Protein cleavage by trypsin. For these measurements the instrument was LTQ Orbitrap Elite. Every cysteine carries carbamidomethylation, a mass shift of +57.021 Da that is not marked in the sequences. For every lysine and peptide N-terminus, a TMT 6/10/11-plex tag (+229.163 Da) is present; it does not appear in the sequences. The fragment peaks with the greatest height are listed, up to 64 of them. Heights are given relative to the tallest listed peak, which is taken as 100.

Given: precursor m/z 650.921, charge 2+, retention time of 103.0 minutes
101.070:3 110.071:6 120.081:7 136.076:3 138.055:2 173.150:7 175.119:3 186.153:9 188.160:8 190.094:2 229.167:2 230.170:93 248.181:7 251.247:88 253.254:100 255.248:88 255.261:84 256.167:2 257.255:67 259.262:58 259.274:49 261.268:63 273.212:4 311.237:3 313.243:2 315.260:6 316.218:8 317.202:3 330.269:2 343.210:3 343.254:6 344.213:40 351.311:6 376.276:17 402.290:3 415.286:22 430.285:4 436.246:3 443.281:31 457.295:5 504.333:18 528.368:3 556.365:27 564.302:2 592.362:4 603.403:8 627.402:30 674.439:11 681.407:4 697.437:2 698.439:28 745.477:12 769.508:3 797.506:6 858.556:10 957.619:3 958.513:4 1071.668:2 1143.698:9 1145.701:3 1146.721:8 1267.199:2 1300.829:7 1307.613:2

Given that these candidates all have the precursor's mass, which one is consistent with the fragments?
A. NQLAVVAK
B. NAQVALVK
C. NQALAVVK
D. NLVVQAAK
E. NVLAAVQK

NVLAAVQK, candidate E. Count of matched b and y ions: 4 for A, 3 for B, 4 for C, 6 for D and 12 for E.

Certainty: near certain
Peaks accounted for: 101.070 [imm Q]; 230.170 [tag ion]; 256.167 [internal-LAA]; 316.218 [a(1)]; 344.213 [b(1)]; 376.276 [y(1)]; 415.286 [a(2)]; 443.281 [b(2)]; 504.333 [y(2)]; 528.368 [a(3)]; 556.365 [b(3)]; 603.403 [y(3)]; 627.402 [b(4)]; 674.439 [y(4)]; 681.407 [b(5)-17]; 698.439 [b(5)]; 745.477 [y(5)]; 769.508 [a(6)]; 797.506 [b(6)]; 858.556 [y(6)]; 1300.829 [precursor]